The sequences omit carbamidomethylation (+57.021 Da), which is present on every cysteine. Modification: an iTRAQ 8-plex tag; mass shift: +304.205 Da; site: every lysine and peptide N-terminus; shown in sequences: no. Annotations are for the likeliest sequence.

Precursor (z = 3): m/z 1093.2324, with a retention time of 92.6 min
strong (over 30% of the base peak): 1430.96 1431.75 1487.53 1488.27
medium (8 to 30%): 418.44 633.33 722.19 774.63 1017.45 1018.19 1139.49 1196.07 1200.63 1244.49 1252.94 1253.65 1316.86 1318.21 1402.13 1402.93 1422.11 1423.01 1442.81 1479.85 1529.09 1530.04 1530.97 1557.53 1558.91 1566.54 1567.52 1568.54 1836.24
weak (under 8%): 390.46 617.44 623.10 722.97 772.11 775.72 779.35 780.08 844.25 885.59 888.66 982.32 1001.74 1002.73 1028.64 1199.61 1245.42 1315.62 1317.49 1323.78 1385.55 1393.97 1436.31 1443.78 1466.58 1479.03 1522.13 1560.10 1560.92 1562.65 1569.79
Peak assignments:
m/z 390.46: a1
m/z 418.44: b1
m/z 617.44: a4
m/z 633.33: y5
m/z 722.19: y12^2+ or y18^3+
m/z 774.63: b5
m/z 779.35: y13^2+
m/z 844.25: y14^2+
m/z 885.59: y7-17
m/z 888.66: b6
m/z 982.32: y16^2+
m/z 1017.45: y17^2+
m/z 1139.49: b18^2+ or y19^2+
m/z 1196.07: y20^2+
m/z 1199.61: y10-17
m/z 1252.94: y21^2+
m/z 1315.62: b10
m/z 1317.49: y22^2+
m/z 1402.13: y24^2+
m/z 1430.96: y25^2+
m/z 1442.81: y12
m/z 1443.78: y12 isotope
Candidates: {"IGGLENLNEAFEEDIIQSVLRPSNCR": 0.90}
Modified residues: only the fixed ones
Elemental formula: C133[13C]7H229N40[15N]O47S
Explained intensity: 37%
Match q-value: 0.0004

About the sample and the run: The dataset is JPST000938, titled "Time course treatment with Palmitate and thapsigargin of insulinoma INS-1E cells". The material is from Rattus rattus. The sample: material: INS-1E insulinoma cells; strain: INS-1E. The peptides come from proteins digested with trypsin. Fragmentation by CID; spectra measured on LTQ Orbitrap Velos. Low-resolution MS/MS; allow 0.5 m/z on fragment masses.